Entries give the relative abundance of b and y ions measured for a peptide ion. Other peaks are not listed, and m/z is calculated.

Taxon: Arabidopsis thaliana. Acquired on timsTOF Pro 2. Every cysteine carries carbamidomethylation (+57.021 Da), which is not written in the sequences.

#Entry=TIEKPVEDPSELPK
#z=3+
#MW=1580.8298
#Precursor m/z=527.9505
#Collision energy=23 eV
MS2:
[399.224,100] "b7^2+"
[335.692,91] "y6^2+"
[334.703,86] "b6^2+"
[684.356,79] "y12^2+"
[555.787,68] "y10^2+"
[670.377,57] "y6"
[1110.568,53] "y10"
[669.843,50] "b12^2+"
[912.467,40] "b8"
[1013.515,39] "y9"
[573.324,30] "y5"
[914.447,30] "y8"
[668.398,20] "b6"
[785.404,5] "y7"
END

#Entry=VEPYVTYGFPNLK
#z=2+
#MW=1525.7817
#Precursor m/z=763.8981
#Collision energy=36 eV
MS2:
[471.293,100] "y4"
[675.382,98] "y6"
[326.171,89] "b3"
[618.361,80] "y5"
[838.446,77] "y7"
[1038.562,73] "y9"
[1298.678,73] "y11"
[1201.625,47] "y10"
[939.493,28] "y8"
END

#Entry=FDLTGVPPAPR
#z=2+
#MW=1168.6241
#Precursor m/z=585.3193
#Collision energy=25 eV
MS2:
[537.314,100] "y5"
[693.404,98] "y7"
[633.324,96] "b6"
[1022.563,90] "y10"
[534.256,72] "b5"
[794.452,61] "y8"
END

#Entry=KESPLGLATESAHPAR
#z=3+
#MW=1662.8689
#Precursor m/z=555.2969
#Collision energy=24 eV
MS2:
[661.341,100] "b13^2+"
[660.357,98] "y13^2+"
[555.289,97] "y11^2+"
[868.427,95] "y8"
[555.314,92] "b5"
[612.335,81] "b6"
[343.209,78] "y3"
[551.305,72] "y5"
[638.337,63] "y6"
[939.464,59] "y9"
[796.456,56] "b8"
[725.419,54] "b7"
[1026.547,47] "b10"
[1109.570,44] "y11"
[767.379,38] "y7"
[557.293,22] "b11^2+"
END

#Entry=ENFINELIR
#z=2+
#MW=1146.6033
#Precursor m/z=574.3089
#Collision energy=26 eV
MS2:
[401.287,100] "y3"
[391.161,92] "b3"
[244.093,81] "b2"
[644.373,77] "y5"
[757.457,63] "y6"
[904.525,50] "y7"
END